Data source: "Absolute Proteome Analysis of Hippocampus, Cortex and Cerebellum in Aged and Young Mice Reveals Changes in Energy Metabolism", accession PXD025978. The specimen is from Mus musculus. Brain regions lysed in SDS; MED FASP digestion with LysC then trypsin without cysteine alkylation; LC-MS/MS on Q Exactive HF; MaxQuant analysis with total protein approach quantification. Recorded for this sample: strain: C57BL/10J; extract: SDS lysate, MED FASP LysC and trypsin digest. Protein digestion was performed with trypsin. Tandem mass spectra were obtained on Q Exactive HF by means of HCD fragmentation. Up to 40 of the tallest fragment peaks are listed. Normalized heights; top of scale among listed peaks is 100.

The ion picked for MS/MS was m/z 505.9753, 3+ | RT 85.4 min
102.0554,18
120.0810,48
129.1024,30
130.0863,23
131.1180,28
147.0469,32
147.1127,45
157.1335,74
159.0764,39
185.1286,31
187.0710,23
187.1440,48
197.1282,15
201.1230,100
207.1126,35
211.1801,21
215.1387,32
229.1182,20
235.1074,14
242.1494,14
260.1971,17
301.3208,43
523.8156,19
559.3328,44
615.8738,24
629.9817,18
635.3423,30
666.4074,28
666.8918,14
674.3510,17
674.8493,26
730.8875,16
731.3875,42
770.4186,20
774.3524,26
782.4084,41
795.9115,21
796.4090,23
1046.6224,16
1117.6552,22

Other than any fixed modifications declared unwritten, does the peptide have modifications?
No, none.

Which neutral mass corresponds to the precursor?
1514.904 Da, i.e. (m/z − 1.00728) × 3.

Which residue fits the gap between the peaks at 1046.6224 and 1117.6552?
The residue matching the gap of 71.0328 is alanine (A), residue mass 71.0371.

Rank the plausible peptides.
ALTLATETVRSILK - 0.99

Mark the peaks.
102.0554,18 [Imm-E]
120.0810,48 [none]
129.1024,30 [y1-18]
130.0863,23 [y1-17]
131.1180,28 [none]
147.0469,32 [none]
147.1127,45 [y1]
157.1335,74 [a2]
159.0764,39 [none]
185.1286,31 [b2]
187.0710,23 [none]
187.1440,48 [y3^2]
197.1282,15 [none]
201.1230,100 [none]
207.1126,35 [none]
211.1801,21 [none]
215.1387,32 [none]
229.1182,20 [none]
235.1074,14 [none]
242.1494,14 [none]
260.1971,17 [y2]
301.3208,43 [none]
523.8156,19 [y9^2]
559.3328,44 [y10^2]
615.8738,24 [y11^2]
629.9817,18 [none]
635.3423,30 [none]
666.4074,28 [none]
666.8918,14 [none]
674.3510,17 [none]
674.8493,26 [none]
730.8875,16 [none]
731.3875,42 [none]
770.4186,20 [none]
774.3524,26 [none]
782.4084,41 [none]
795.9115,21 [none]
796.4090,23 [none]
1046.6224,16 [y9]
1117.6552,22 [y10]

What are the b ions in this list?
b2.

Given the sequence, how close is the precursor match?
Calculated m/z 505.9750 implies an error of +0.6 ppm.